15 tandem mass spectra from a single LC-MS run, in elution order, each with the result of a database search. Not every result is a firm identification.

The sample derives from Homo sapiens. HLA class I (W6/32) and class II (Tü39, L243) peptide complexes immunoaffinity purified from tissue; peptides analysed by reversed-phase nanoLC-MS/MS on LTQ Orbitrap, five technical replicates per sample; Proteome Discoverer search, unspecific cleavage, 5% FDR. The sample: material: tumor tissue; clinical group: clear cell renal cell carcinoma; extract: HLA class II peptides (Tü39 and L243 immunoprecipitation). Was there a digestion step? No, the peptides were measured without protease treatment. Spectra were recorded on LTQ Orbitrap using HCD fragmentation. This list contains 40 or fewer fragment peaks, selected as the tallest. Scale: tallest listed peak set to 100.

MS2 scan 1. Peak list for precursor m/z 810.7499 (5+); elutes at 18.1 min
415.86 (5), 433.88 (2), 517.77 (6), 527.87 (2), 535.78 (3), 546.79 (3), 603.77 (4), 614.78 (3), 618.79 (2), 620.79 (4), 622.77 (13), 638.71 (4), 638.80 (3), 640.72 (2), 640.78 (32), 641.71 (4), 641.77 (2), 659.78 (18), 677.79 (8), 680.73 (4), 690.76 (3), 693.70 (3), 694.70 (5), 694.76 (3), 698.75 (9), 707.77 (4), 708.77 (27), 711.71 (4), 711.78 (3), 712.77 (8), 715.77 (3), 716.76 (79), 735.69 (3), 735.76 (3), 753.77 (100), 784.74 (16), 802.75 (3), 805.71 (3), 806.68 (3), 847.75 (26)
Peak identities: no assignments
First choice: none found

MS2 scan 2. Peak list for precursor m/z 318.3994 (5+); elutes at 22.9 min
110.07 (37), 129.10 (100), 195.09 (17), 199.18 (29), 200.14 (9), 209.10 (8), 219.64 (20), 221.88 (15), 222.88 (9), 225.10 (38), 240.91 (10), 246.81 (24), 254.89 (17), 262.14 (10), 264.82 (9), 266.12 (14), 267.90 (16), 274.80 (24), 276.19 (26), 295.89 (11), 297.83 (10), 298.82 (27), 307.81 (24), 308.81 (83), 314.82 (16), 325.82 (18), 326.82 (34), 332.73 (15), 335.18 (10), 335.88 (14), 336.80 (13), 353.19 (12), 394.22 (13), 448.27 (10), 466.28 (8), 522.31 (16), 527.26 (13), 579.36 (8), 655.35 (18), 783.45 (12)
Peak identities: 110.07 -> imm H | 225.10 -> b2 | 262.14 -> y2 | 266.12 -> internal-GHA | 335.18 -> b3-18 | 353.19 -> b3 | 394.22 -> internal-KGHA | 448.27 -> b4-18 | 466.28 -> b4 | 527.26 -> y5 | 579.36 -> b5 | 655.35 -> y6 | 783.45 -> y7
First choice: HSKIIIIKKGHAKD [very strong, 99%]
Calculated monoisotopic mass: 1586.9620 Da
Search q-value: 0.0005
Protein match: Insulin-like growth factor-binding protein 3 (IGFBP3, P17936)

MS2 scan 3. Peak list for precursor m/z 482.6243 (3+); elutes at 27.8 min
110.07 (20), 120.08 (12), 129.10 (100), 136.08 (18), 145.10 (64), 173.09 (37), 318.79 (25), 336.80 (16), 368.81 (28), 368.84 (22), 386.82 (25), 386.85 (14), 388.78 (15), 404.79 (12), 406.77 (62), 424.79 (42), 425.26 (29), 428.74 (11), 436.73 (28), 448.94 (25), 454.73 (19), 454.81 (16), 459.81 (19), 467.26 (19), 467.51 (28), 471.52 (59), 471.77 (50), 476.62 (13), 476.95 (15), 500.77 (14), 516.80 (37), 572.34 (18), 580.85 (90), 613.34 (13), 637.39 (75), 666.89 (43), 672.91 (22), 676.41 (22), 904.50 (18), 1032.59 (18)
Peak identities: 136.08 -> imm Y | 145.10 -> a2 | 173.09 -> b2 | 425.26 -> y10^3+ | 448.94 -> y11^3+ | 476.62 -> prec-18^3+ | 476.95 -> prec-17^3+ | 516.80 -> y8^2+ | 572.34 -> y9-17^2+ | 580.85 -> y9^2+ | 637.39 -> y10^2+ | 672.91 -> y11^2+ | 676.41 -> y5 | 904.50 -> y7 | 1032.59 -> y8
First choice: TAIKKNNPRKYL [very strong, 99%]
Calculated monoisotopic mass: 1444.8514 Da
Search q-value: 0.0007

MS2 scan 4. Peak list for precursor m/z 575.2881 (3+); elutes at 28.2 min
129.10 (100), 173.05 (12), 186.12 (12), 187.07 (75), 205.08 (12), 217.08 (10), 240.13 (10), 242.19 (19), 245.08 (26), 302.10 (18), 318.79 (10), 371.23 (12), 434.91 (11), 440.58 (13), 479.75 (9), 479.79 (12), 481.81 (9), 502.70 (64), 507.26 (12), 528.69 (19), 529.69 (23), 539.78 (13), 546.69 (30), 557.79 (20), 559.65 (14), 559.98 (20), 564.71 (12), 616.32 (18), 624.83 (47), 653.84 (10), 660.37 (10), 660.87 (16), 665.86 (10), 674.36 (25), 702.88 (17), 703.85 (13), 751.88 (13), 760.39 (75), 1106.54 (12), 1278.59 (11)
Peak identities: 187.07 -> y2-18 | 205.08 -> y2 | 242.19 -> b2 | 302.10 -> y3-18 | 371.23 -> b3 | 616.32 -> b11-17^2+ | 624.83 -> b11^2+ | 674.36 -> b12^2+ | 702.88 -> b13^2+ | 751.88 -> b14-17^2+ | 760.39 -> b14^2+
First choice: IKEKYGKDATNVGDEG [strong, 90%]
Calculated monoisotopic mass: 1722.8424 Da
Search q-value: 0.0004
Protein match: Alpha-enolase (ENO1, P06733)

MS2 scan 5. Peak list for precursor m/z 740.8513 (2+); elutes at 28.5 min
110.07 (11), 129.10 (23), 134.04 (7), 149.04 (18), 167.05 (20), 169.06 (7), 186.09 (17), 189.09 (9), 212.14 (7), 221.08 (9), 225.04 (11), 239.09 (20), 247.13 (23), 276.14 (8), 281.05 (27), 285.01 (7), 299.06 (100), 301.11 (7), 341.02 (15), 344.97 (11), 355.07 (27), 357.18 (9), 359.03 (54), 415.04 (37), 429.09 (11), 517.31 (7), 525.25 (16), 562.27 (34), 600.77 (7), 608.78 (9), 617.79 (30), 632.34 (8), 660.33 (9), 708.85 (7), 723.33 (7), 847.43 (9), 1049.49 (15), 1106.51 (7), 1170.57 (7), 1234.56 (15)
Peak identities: 134.04 -> y1 | 212.14 -> b2-64 | 247.13 -> y2 | 276.14 -> b2 | 301.11 -> internal-DGQ | 357.18 -> y3-18 | 517.31 -> b4 | 525.25 -> b9^2+ | 608.78 -> b11-18^2+ | 617.79 -> b11^2+ | 632.34 -> b5 | 708.85 -> prec-64^2+ | 847.43 -> b7 | 1049.49 -> b9 | 1106.51 -> b10 | 1170.57 -> b11-64 | 1234.56 -> b11
First choice: M(+15.99)KKLDTNSDGQLD [very strong, 99%]
Calculated monoisotopic mass: 1479.6875 Da
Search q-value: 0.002
Protein match: Protein S100-A11 (S100A11, P31949)

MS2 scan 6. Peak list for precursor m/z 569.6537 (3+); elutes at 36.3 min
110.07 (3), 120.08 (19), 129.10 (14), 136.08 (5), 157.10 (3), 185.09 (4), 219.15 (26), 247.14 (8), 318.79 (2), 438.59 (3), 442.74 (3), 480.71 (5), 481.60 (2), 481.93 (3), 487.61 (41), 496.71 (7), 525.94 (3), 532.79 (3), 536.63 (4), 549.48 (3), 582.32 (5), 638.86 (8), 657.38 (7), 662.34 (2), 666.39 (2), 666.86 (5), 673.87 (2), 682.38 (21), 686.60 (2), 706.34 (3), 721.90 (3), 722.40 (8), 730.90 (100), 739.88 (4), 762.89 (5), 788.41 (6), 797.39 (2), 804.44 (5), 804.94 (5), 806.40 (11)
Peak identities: no assignments
First choice: unknown

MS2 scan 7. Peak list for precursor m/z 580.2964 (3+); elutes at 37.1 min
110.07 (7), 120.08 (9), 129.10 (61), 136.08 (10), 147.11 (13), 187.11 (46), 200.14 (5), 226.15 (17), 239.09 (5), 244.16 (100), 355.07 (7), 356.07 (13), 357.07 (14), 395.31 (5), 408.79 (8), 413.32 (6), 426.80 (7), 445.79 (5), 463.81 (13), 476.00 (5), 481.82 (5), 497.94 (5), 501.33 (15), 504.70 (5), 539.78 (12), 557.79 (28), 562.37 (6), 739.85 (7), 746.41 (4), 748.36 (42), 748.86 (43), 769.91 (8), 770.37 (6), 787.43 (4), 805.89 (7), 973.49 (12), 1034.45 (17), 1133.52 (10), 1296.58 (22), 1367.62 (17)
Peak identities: 120.08 -> imm F | 129.10 -> y1-18 | 136.08 -> imm Y | 147.11 -> y1 | 200.14 -> b2 | 226.15 -> y2-18 | 244.16 -> y2 | 739.85 -> b13-17^2+ | 748.36 -> b13^2+ | 748.86 -> b13^2+ M+1 | 770.37 -> y13^2+ | 805.89 -> y14^2+
First choice: KAYVFERDQSVGDPK [strong, 90%]
Calculated monoisotopic mass: 1737.8686 Da
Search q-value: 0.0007
Protein match: Lysosome membrane protein 2 (SCARB2, Q14108)

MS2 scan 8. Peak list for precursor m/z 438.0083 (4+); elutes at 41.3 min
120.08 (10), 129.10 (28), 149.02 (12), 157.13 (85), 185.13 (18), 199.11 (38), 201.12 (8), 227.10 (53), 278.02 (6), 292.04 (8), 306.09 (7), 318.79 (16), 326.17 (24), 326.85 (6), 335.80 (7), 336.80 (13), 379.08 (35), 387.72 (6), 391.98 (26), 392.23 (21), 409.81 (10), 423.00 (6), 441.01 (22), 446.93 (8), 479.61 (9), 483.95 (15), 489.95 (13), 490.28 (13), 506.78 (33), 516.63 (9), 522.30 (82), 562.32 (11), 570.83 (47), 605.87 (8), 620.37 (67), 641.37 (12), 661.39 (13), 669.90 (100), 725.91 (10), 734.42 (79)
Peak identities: 157.13 -> a2 | 185.13 -> b2 | 199.11 -> internal-PE-28 | 227.10 -> internal-PE | 326.17 -> internal-PEV | 391.98 -> y13^4+ | 392.23 -> y13^4+ M+1 | 446.93 -> y11^3+ | 489.95 -> y12^3+ | 490.28 -> y12^3+ M+1 | 506.78 -> y8^2+ | 522.30 -> y13^3+ | 562.32 -> y9-17^2+ | 570.83 -> y9^2+ | 620.37 -> y10^2+ | 641.37 -> y5 | 661.39 -> y11-17^2+ | 669.90 -> y11^2+ | 725.91 -> y12-17^2+ | 734.42 -> y12^2+
First choice: ALPEVVKSQRPLQRQ [very strong, 99%]
Calculated monoisotopic mass: 1748.0057 Da
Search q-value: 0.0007
Protein match: Olfactomedin-like protein 2B (OLFML2B, Q68BL8)

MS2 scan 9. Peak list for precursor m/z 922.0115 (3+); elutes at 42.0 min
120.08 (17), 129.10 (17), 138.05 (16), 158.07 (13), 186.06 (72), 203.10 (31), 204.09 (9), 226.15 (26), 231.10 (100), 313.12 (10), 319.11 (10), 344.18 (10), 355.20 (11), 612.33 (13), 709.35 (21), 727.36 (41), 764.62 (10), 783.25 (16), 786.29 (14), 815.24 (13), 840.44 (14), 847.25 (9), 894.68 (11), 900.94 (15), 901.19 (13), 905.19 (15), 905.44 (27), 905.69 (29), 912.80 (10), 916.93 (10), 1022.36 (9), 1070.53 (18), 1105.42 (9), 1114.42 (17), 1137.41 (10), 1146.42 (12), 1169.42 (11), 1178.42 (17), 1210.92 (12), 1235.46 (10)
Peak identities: no assignments
First choice: not identified

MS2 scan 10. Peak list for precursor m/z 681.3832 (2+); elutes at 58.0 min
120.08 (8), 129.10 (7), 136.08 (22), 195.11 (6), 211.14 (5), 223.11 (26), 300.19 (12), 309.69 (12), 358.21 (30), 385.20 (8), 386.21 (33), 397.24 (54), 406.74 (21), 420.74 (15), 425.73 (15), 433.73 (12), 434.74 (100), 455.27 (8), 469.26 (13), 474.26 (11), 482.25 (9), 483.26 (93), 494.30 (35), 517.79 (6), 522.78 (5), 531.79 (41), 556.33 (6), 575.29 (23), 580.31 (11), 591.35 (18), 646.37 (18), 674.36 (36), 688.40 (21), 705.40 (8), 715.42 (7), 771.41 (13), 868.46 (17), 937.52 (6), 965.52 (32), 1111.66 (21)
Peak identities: 136.08 -> imm Y | 195.11 -> internal-PP | 211.14 -> internal-PI | 223.11 -> a2 | 300.19 -> y3 | 386.21 -> b7^2+ | 397.24 -> y4 | 425.73 -> b8-18^2+ | 434.74 -> b8^2+ | 474.26 -> b9-18^2+ | 483.26 -> b9^2+ | 494.30 -> y5 | 522.78 -> b10-18^2+ | 531.79 -> b10^2+ | 556.33 -> y11^2+ | 575.29 -> b5 | 580.31 -> b11^2+ | 591.35 -> y6 | 646.37 -> a6 | 674.36 -> b6 | 688.40 -> y7 | 771.41 -> b7 | 868.46 -> b8 | 937.52 -> a9 | 965.52 -> b9 | 1111.66 -> y11
First choice: SYPARVPPPPPIA [very strong, 99%]
Calculated monoisotopic mass: 1360.7503 Da
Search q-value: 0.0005
Protein match: Heterogeneous nuclear ribonucleoproteins C1/C2 (HNRNPC, P07910)

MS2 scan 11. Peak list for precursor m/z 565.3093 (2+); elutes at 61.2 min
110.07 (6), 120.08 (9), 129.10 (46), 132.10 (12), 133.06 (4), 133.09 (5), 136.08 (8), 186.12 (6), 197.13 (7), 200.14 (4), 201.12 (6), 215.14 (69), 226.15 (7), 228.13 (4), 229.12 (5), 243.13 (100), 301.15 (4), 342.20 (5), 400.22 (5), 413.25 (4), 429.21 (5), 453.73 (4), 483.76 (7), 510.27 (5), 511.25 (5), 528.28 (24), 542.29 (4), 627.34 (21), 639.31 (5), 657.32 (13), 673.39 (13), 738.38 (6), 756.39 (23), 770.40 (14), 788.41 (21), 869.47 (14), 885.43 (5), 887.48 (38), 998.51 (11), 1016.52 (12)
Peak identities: 132.10 -> y1 | 186.12 -> internal-GK | 200.14 -> internal-QV-28 | 201.12 -> internal-EV-28 | 215.14 -> a2 | 228.13 -> internal-QV | 229.12 -> internal-EV | 243.13 -> b2 | 301.15 -> internal-DGK | 342.20 -> b3 | 400.22 -> internal-VDGK | 413.25 -> internal-GKQV | 429.21 -> internal-DGKQ | 673.39 -> y6 | 770.40 -> b7 | 788.41 -> y7 | 869.47 -> b8 | 887.48 -> y8 | 998.51 -> b9 | 1016.52 -> y9
First choice: IEVDGKQVEL [strong, 90%]
Calculated monoisotopic mass: 1128.6027 Da

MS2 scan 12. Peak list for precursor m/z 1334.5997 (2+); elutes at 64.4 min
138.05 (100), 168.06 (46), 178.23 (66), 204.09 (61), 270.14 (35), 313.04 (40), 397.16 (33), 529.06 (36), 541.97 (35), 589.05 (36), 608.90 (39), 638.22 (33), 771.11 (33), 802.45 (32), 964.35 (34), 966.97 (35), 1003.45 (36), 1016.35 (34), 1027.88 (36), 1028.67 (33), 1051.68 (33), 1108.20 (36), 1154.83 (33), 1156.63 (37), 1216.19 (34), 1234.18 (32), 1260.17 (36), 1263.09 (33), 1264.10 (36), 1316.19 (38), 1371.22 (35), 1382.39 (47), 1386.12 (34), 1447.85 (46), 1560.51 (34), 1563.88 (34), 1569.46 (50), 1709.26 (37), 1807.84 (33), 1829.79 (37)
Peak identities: no assignments
First choice: no reliable match

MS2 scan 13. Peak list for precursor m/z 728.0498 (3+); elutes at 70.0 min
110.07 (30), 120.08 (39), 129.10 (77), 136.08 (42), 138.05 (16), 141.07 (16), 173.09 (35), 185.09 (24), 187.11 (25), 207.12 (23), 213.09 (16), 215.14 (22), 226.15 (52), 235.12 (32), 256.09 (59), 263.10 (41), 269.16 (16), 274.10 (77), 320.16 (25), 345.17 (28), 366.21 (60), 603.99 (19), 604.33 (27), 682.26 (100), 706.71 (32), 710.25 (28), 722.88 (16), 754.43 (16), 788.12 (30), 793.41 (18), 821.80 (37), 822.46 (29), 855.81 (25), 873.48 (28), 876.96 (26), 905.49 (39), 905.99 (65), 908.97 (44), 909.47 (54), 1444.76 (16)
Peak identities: 110.07 -> imm H | 141.07 -> b2-18 | 256.09 -> b3-18 | 269.16 -> y2 | 274.10 -> b3 | 366.21 -> y3 | 706.71 -> prec-64^3+ | 873.48 -> y15-64^2+ | 905.49 -> y15^2+ | 905.99 -> y15^2+ M+1 | 908.97 -> b16^2+ | 909.47 -> b16^2+ M+1
First choice: GTDVPKWISIM(+15.99)TERSVPHL [weak, 60%]

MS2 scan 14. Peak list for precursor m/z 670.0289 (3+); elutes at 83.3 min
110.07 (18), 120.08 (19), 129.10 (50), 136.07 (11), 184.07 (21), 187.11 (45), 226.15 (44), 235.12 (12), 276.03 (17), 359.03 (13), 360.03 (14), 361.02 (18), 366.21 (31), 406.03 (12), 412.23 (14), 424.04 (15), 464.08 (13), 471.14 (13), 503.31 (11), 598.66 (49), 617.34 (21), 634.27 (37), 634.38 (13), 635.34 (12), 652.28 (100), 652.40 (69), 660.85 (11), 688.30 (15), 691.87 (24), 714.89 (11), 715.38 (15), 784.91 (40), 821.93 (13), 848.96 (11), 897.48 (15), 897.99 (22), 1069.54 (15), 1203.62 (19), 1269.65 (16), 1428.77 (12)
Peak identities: 110.07 -> imm H | 187.11 -> a2 | 366.21 -> y3 | 412.23 -> internal-PKW | 598.66 -> y15^3+ | 635.34 -> y11^2+ | 691.87 -> y12^2+ | 784.91 -> y13^2+ | 821.93 -> b14^2+ | 848.96 -> y14^2+ | 897.48 -> y15^2+ | 897.99 -> y15^2+ M+1 | 1069.54 -> y9 | 1269.65 -> y11
First choice: DVPKWISIMTERSVPHL [strong, 90%]
Calculated monoisotopic mass: 2007.0612 Da
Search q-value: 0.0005

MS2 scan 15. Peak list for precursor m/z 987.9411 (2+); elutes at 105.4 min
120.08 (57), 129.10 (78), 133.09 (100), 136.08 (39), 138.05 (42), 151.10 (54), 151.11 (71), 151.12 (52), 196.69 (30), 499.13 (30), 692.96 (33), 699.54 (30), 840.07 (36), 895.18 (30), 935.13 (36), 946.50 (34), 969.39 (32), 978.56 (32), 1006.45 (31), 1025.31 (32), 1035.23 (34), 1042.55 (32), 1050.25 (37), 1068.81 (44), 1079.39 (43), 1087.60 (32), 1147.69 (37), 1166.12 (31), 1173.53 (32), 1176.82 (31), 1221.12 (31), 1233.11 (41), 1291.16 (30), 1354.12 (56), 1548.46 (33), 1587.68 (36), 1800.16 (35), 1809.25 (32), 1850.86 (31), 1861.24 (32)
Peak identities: no assignments
First choice: unknown